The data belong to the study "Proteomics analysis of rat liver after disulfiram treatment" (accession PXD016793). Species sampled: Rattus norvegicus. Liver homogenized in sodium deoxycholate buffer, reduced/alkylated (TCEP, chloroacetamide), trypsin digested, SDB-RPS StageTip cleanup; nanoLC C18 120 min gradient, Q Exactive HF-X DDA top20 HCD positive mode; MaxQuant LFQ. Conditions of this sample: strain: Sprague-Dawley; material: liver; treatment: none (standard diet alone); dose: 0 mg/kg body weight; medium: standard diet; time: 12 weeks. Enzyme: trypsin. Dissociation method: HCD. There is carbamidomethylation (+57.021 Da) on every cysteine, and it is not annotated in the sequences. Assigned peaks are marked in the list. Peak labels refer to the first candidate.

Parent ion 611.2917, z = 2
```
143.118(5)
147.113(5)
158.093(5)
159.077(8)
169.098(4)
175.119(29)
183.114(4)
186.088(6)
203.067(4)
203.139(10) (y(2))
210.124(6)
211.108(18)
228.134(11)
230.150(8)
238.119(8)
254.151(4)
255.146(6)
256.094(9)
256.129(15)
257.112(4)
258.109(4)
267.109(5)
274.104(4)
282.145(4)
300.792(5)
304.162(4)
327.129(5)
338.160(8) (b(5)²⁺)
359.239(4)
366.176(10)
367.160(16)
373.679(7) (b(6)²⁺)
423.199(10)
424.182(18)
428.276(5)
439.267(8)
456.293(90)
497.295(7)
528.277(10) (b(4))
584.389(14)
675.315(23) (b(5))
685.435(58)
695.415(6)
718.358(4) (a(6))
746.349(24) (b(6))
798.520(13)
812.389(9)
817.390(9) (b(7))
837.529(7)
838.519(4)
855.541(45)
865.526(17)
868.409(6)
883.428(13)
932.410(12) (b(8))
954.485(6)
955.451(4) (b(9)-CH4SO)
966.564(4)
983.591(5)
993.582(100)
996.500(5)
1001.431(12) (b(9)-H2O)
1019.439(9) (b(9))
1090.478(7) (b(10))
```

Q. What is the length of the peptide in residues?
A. Residue count: 11.

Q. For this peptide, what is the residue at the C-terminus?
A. L/I, that is, leucine or isoleucine.

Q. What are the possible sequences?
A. REELM(ox)AADSAL, confident